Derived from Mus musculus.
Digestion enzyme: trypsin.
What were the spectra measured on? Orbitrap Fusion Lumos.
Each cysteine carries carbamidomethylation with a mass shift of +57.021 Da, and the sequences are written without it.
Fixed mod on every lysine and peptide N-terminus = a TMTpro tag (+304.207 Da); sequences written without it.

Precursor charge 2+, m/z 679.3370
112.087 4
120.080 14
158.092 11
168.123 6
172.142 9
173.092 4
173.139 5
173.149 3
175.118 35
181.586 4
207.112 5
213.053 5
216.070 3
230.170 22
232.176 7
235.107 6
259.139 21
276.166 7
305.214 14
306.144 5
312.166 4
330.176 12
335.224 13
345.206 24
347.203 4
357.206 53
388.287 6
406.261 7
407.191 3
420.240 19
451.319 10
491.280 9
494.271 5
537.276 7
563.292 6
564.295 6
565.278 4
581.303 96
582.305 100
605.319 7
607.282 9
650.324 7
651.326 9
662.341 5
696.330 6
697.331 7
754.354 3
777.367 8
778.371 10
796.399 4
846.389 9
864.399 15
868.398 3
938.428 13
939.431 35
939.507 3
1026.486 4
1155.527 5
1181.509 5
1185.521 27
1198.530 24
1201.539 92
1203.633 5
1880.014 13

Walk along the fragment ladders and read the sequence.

The precursor is at m/z 679.3370, its charge is 2+, and its neutral mass is 1356.659 Da.

From a start of water plus a proton (19.018), the y ions read from the C-terminal end:
y1 175.118: +156.100 = R
y2 276.166: +101.048 = T
y3 347.203: +71.037 = A
y4 494.271: +147.068 = F
y5 581.303: +87.032 = S
y6 696.330: +115.027 = possibly D
y 938.428: +242.098 = a gap that fits N + Q (order open)
Intact peptide (MH+) less the final y ion: 419.24 = D with the terminal +304.21

The b series goes from the N-terminus, and its starting value is a proton (1.007):
b1 420.240: +419.233 = D with the terminal +304.21
b2 491.280: +71.040 = A
b3 605.319: +114.039 = N
b4 662.341: +57.022 = G
b5 777.367: +115.026 = possibly D
b6 864.399: +87.032 = S

Sequence with mass gaps: DANG(115.026 Da)SFATR.

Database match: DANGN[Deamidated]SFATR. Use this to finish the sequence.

- N[Deamidated]: calculated 115.027, observed 115.026
The peptide's calculated mass is 1356.659 Da.

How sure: very strong
Ions assigned: {"112.09": "immonium R-NH3", "120.08": "immonium F", "158.09": "y1-NH3", "175.12": "y1", "259.14": "y2-NH3", "276.17": "y2", "305.21": "cleaved tag", "306.14": "int. SFA", "330.18": "y3-NH3", "347.20": "y3", "407.19": "int. SFAT", "420.24": "b1", "491.28": "b2", "494.27": "y4", "563.29": "y5-H2O", "581.30": "y5", "605.32": "b3", "662.34": "b4", "696.33": "y6", "777.37": "b5", "846.39": "b6-H2O", "864.40": "b6", "938.43": "y9"}